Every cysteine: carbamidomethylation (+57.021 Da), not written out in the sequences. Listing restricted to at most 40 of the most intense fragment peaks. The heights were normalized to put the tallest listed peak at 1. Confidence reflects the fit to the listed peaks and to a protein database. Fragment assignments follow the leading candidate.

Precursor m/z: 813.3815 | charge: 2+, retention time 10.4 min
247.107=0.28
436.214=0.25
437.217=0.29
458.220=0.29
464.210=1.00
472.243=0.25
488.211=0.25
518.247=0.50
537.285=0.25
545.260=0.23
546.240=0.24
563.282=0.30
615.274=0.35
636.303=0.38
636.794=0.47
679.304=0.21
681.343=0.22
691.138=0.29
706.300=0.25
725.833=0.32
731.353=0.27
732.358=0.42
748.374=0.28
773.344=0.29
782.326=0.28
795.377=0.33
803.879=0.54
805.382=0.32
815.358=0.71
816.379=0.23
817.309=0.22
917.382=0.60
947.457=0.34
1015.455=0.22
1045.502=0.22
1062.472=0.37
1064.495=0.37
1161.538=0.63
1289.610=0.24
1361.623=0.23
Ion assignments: no assignments
Match: not identified
Precursor neutral mass: 1624.748 Da

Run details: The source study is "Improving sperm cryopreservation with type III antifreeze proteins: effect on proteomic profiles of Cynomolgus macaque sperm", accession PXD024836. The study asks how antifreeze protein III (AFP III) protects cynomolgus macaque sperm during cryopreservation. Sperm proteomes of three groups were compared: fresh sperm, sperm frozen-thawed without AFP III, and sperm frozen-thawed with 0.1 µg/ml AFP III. Experimental condition: organism: Macaca fascicularis; material: sperm. The digesting enzyme was trypsin. What were the spectra measured on? timsTOF Pro.